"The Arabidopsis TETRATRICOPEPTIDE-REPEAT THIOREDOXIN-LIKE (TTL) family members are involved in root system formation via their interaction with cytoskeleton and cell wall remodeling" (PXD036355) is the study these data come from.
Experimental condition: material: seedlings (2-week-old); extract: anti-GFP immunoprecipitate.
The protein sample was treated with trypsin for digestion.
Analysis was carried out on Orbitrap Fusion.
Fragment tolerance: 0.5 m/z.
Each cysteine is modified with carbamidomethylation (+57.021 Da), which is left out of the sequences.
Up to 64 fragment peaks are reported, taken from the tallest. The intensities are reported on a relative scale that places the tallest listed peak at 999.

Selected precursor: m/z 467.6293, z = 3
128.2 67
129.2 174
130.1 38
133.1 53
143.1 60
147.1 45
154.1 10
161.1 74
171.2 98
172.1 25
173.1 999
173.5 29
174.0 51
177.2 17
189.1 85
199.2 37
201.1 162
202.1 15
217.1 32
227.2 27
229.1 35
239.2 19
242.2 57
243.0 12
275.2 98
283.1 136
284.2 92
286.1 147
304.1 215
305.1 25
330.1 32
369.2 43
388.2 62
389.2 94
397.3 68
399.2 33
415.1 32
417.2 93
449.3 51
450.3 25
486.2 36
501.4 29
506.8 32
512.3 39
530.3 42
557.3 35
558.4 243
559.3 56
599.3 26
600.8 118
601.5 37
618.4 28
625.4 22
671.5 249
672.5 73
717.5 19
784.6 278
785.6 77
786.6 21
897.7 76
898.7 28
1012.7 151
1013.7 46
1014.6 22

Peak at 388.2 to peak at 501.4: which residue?
The residue matching the gap of 113.2 is leucine or isoleucine (L/I), residue mass 113.1.

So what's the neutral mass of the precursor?
1399.866 Da, obtained as 3 × (m/z − 1.00728).

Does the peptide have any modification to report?
No, there is none to report.

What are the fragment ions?
147.1 -> y1 | 173.1 -> a2 | 201.1 -> b2 | 275.2 -> y2 | 388.2 -> y3 | 389.2 -> b4 | 449.3 -> y8^2 | 486.2 -> b5-H2O | 501.4 -> y4 | 506.8 -> y9^2 | 557.3 -> y10^2 | 558.4 -> y5 | 559.3 -> y5 M+1 | 599.3 -> b6-H2O | 600.8 -> y11^2 | 671.5 -> y6 | 672.5 -> y6 M+1 | 784.6 -> y7 | 785.6 -> y7 M+1 | 897.7 -> y8 | 898.7 -> y8 M+1 | 1012.7 -> y9

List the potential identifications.
SISTDILLGLLKK
Assignment confidence: 99%